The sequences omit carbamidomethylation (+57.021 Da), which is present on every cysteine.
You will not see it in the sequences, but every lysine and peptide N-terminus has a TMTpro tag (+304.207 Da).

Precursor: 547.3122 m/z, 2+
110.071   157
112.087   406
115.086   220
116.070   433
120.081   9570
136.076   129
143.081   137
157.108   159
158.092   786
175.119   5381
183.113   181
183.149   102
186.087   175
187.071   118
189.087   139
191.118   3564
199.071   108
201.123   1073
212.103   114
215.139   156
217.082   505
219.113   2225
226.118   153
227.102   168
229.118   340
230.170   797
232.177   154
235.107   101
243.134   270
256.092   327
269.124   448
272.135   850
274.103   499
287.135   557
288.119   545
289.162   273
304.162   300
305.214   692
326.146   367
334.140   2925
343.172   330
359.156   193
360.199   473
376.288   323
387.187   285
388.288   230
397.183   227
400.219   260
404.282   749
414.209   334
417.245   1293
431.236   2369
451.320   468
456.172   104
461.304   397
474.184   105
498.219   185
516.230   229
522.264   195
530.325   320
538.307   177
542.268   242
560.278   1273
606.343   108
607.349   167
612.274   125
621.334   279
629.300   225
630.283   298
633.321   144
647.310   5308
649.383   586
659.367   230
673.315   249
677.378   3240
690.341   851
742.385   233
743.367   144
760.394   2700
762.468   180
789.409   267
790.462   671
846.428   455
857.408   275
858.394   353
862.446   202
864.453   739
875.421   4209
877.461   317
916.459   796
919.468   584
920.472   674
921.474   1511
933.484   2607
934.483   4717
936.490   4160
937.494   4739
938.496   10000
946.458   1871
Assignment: VGSEIER (almost certain, 98%)
Elemental formula: C40[13C]7H81N11[15N]2O16 | Error: -0.1 ppm | Bond coverage: 5 of 6 | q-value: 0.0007 | Taxon: Mus musculus | Stretches of unproven order: S3-E4
Matched peaks: R-NH3 immonium (112.087), y1-H2O+ (157.108), y1-NH3+ (158.092), y1+ (175.119), y2-NH3+ (287.135), y2+ (304.162), intact tag (305.214), a1+ (376.288), y3-NH3+ (400.219), b1+ (404.282), y3+ (417.245), b2+ (461.304), b3-H2O+ (530.325), parent-H2O++ (538.307), y5+ (633.321), a4+ (649.383), b4-H2O+ (659.367), y6-NH3+ (673.315), b4+ (677.378), y6+ (690.341), a5+ (762.468), b5+ (790.462)

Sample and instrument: Biological source: Mus musculus. Sample details: material: chondrocytes; extract: total protein (unenriched); fraction: 04. The proteins underwent trypsin digestion. The mass spectrometer used for acquisition was Orbitrap Fusion Lumos.